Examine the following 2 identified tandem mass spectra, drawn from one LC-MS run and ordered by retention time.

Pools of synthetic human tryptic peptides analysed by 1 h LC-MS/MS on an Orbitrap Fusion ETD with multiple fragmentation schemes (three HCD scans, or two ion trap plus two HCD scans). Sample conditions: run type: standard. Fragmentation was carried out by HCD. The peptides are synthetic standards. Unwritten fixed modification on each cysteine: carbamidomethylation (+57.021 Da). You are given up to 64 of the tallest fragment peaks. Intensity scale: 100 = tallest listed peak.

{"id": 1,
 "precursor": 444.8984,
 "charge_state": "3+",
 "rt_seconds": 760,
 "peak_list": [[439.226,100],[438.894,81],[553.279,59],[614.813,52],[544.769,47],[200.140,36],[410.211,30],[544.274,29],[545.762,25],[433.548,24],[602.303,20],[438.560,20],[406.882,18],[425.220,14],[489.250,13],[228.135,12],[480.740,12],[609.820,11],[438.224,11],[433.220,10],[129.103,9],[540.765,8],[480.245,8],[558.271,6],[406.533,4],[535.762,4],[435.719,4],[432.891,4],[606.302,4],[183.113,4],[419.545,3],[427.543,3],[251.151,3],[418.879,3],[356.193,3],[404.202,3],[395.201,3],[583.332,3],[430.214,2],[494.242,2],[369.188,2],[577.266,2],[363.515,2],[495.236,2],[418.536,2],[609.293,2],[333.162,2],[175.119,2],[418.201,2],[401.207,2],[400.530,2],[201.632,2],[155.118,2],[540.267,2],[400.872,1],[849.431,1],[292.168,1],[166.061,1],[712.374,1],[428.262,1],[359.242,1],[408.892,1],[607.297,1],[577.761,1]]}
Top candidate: NLQQHEHSALR (secure)
Modified residues: none
Precursor mass error: +2.9 ppm
Fragment annotation:
| m/z | ion |
|---|---|
| 175.119 | y1 |
| 359.242 | y3 |
| 583.332 | y5 |
| 292.168 | y5^2 |
| 712.374 | y6 |
| 849.431 | y7 |
| 425.220 | y7^2 |
| 489.250 | y8^2 |
| 553.279 | y9^2 |
| 369.188 | y9^3 |
| 609.820 | y10^2 |
| 406.882 | y10^3 |
| 228.135 | b2 |
| 356.193 | b3 |
| 428.262 | y4-H2O |
| 480.245 | y8-H2O^2 |
| 480.740 | y8-NH3^2 |
| 544.274 | y9-H2O^2 |
| 544.769 | y9-NH3^2 |
| 200.140 | a2 |
| 438.894 | prec-H2O^3 |
| 439.226 | prec-NH3^3 |

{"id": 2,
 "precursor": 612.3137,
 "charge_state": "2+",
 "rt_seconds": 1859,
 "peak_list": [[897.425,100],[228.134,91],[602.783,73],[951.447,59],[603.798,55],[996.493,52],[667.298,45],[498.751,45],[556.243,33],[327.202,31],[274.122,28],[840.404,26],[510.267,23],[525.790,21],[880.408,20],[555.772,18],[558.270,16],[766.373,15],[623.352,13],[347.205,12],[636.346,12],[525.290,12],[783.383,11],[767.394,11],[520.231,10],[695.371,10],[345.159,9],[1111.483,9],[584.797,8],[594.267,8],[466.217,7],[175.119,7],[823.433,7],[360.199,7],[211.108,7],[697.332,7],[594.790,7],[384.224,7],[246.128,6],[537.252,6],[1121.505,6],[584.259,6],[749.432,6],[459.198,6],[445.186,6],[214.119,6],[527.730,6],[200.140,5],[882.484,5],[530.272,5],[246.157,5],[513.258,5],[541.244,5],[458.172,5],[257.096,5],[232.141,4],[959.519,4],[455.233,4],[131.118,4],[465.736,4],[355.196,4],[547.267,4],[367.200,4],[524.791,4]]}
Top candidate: LNVGGCIYTAR (secure)
Modified residues: only the fixed ones
Precursor mass error: +0.0 ppm
Fragment annotation:
| m/z | ion |
|---|---|
| 175.119 | y1 |
| 246.157 | y2 |
| 347.205 | y3 |
| 510.267 | y4 |
| 623.352 | y5 |
| 783.383 | y6 |
| 840.404 | y7 |
| 897.425 | y8 |
| 996.493 | y9 |
| 498.751 | y9^2 |
| 555.772 | y10^2 |
| 228.134 | b2 |
| 327.202 | b3 |
| 384.224 | b4 |
| 211.108 | b2-NH3 |
| 367.200 | b4-NH3 |
| 697.332 | b7-NH3 |
| 200.140 | a2 |
| 603.798 | prec-NH3^2 |
| 214.119 | internal-NV |
| 246.128 | internal-CI-CO |
| 274.122 | internal-CI |